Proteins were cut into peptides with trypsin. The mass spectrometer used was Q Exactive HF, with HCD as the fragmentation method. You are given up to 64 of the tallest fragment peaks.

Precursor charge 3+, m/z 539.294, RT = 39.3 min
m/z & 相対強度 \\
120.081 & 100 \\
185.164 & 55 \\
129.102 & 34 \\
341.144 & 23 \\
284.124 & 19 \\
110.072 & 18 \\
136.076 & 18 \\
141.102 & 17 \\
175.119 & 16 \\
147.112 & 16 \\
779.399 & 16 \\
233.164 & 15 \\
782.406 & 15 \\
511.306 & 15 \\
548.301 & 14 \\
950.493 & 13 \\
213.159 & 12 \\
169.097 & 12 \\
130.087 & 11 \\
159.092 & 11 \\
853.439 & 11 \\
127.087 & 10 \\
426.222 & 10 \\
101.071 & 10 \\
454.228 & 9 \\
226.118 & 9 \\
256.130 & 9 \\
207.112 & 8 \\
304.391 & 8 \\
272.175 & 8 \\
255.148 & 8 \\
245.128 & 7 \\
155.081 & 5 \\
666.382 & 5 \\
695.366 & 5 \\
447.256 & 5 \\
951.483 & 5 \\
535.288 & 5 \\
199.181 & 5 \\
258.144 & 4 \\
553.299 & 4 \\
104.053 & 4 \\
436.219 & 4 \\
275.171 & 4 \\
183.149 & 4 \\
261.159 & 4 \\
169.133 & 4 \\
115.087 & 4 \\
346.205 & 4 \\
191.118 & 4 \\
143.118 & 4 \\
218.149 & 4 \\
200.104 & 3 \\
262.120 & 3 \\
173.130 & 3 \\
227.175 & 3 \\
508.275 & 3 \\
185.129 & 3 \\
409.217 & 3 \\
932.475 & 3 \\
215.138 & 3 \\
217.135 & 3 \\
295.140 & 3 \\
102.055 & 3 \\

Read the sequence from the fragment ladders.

The precursor m/z of 539.294 at charge 3+ translates to a neutral mass of 1614.860 Da.

Stepping through the y ions from the C-terminus, beginning from water plus a proton (19.018):
y1 147.112: +128.094 = K
y2 275.171: +128.059 = Q
y3 346.205: +71.034 = A
y4 447.256: +101.051 = T
y5 548.301: +101.045 = T
y6 695.366: +147.065 = F
y7 782.406: +87.040 = S
y8 853.439: +71.033 = A
y9 950.493: +97.054 = P
Spacing between the final y ion and MH+: 665.37 = unidentified residues

Beginning at a proton (1.007), read the b ions from the N-terminus:
b2 213.159: +212.152 = a gap that could be L/I + V
b(n) 553.299: +340.140 = unidentified residues
b(n) 666.382: +113.083 = L/I

What the steps support is [212.152][340.140]LPASFTTAQK; they leave the rest open. I and L are not distinguished.

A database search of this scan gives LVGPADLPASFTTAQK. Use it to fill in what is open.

212.152: LV, 212.152 by calculation
340.140: GPAD, 340.138 by calculation
Whole peptide: calculated 1614.862 Da, measured 1614.860.

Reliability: very strong
Peak assignments: y1 at 147.112; y2 at 275.171; y3 at 346.205; y4 at 447.256; y5 at 548.301; y6 at 695.366; y7 at 782.406; y8 at 853.439; y9 at 950.493; b2 at 213.159; b6 at 553.299; b7 at 666.382; y1-H2O at 129.102; y1-NH3 at 130.087; y2-NH3 at 258.144; y9-H2O at 932.475; b6-H2O at 535.288; a2 at 185.164; int GP-CO at 127.087; int PA-CO at 141.102; int GP at 155.081; int PA at 169.097; int AQ at 200.104; int GPA at 226.118; int PAS at 256.130; int PAD at 284.124; int GPAD at 341.144; immonium Q at 101.071; immonium F at 120.081